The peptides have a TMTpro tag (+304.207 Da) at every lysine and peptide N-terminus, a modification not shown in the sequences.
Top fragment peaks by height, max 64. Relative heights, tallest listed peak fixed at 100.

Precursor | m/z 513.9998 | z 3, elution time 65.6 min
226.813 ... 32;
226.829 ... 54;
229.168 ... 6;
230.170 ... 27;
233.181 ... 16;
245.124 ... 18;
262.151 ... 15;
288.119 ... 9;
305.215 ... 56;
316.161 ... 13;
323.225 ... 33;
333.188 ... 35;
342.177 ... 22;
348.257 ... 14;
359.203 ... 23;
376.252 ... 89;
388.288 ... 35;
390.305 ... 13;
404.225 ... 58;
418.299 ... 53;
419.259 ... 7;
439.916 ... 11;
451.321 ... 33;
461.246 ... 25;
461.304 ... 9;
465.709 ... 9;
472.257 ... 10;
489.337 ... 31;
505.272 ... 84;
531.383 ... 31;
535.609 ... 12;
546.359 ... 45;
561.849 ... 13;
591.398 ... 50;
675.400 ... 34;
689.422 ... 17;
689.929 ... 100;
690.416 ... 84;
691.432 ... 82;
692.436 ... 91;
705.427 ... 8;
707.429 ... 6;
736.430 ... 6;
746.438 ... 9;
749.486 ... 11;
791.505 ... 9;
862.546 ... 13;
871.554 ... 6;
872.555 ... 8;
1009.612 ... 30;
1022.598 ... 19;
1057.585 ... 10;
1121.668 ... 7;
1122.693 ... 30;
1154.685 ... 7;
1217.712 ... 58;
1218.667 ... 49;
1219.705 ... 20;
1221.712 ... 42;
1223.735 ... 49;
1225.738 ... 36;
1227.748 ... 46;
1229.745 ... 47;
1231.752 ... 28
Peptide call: LIFAKPSR
Match probability: 99%
Modified residues: only the fixed ones; Elemental formula: C60[13C]14H124N14[15N]4O16; Calculated monoisotopic mass: 1538.9794 Da; Precursor mass error: -1.2 ppm; Matched intensity: 20%; Bonds covered: 6 of 7; Protein: ABC-type organic solvent resistance transport system permease protein (Bd3123, Q6MIN1); Residues: 42-49; Taxon: Bdellovibrio bacteriovorus; Order not shown by the fragments: S7-R8
Peaks accounted for:
245.12 y2-17
262.15 y2
305.22 tag ion
342.18 y3-17
359.20 y3
390.31 a1
418.30 b1
531.38 b2
561.85 y7^2
591.40 b5^2
749.49 b4
791.51 y4
862.55 y5
1009.61 y6
1122.69 y7

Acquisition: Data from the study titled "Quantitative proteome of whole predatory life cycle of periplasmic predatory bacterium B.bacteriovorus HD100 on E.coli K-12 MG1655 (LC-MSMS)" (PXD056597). Sample from Bdellovibrio bacteriovorus HD100. Sample details: strain: HD100 and K-12 MG1655; material: cell pellet; genotype: wild type; medium: Ca/HEPES buffer. Enzymatic digestion was performed using trypsin. Data acquired on Orbitrap Fusion Lumos.